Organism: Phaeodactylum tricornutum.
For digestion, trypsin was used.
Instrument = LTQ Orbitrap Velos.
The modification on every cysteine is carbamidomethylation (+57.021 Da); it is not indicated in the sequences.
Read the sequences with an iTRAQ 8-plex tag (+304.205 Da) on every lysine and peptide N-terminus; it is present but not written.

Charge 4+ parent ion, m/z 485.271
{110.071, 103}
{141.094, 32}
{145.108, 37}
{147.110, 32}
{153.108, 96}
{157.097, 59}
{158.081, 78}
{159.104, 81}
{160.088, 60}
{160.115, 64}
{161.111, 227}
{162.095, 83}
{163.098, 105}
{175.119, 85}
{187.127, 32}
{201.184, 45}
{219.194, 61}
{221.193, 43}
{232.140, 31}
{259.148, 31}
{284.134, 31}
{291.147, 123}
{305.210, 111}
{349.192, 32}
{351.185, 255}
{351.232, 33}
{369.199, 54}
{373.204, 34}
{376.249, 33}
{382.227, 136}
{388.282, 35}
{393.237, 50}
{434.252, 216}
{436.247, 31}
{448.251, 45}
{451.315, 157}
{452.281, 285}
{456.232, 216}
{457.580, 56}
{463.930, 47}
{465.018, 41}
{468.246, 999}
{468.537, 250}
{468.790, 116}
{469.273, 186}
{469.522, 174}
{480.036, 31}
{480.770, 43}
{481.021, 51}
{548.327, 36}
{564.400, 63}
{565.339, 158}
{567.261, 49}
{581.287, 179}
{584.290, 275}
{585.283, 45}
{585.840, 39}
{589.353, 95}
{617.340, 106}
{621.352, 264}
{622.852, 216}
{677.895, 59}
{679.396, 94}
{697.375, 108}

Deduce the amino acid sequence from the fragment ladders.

The neutral mass is 1937.055 Da for the 4+ precursor at m/z 485.271.

y ions, from the C-terminus, starting at water plus a proton (19.018):
y1 175.119: +156.101 = R
y2 232.140: +57.021 = G
y3 369.199: +137.059 = H
y4 456.232: +87.033 = S
y5 584.290: +128.058 = Q
y6 697.375: +113.085 = L/I
Beyond the last y ion, up to the whole peptide (MH+): 1240.69 = a gap that this step does not resolve

In the b series, reading runs from the N-terminus and begins at a proton (1.007):
b1 434.252: +433.245 = E with the terminal +304.21
b2 581.287: +147.035 = M(+15.99)

b 581.287 plus y 697.375 differs from the neutral mass plus two protons by 660.41 = a gap that this step does not resolve

Result: EM(ox)[gap 660.41]LQSHGR, incomplete where a mass is shown. Leu and Ile weigh the same, so both are written L.

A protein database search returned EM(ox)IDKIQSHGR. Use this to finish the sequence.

IDK(itraq8) accounts for the 660.41 gap (calc. 660.411).
Calculated mass 1937.061 Da; observed 1937.055 Da.

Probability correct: 0.99
Fragment ions:
ion	m/z
y1	175.119
y2	232.140
y3	369.199
y4	456.232
y5	584.290
y6	697.375
y6 2+	349.192
y7 2+	565.339
y8 2+	622.852
y9 2+	679.396
b1	434.252
b2	581.287
b5 2+	621.352
b6 2+	677.895
y5-NH3	567.261
y5-NH3 2+	284.134
precursor-CH4SO 4+	469.273
precursor-H2O 4+	480.770
precursor-NH3 4+	481.021
imm(H)	110.071
whole tag	305.210
precursor-CH4SO 4+ isotope	469.522